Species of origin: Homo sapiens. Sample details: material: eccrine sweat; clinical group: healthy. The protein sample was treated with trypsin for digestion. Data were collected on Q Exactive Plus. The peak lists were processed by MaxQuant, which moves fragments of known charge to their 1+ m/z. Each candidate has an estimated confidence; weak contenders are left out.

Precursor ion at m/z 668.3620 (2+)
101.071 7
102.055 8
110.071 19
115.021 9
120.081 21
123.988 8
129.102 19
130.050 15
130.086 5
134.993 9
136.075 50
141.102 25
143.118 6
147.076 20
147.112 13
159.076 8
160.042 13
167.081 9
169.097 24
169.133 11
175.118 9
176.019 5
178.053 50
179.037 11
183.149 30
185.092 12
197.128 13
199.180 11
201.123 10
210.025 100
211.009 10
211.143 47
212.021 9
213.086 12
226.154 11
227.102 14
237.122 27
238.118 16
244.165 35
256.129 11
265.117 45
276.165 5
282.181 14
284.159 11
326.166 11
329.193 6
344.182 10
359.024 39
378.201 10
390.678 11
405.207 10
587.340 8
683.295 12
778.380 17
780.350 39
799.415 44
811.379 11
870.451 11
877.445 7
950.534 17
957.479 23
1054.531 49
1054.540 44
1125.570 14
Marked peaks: 147.112: y1, 244.165: y2, 587.340: y5, 799.415: y7, 870.451: y8, 957.479: y9, 1054.540: y10, 1125.570: y11, 211.143: b2, 282.181: b3, 129.102: y1-H2O, 130.086: y1-NH3, 226.154: y2-H2O, 183.149: a2, 238.118: APS-H2O internal, 256.129: APS internal, 344.182: LTE internal, 102.055: imm(E)
Best candidate: LPAPSAPDLTEPK - 0.99
Modifications: none
Molecular formula: C60H98N14O20
Monoisotopic mass: 1334.7082 Da
Mass error: +0.9 ppm
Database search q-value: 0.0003
Protein's organism: Homo sapiens
Termini: one end was not made by the enzyme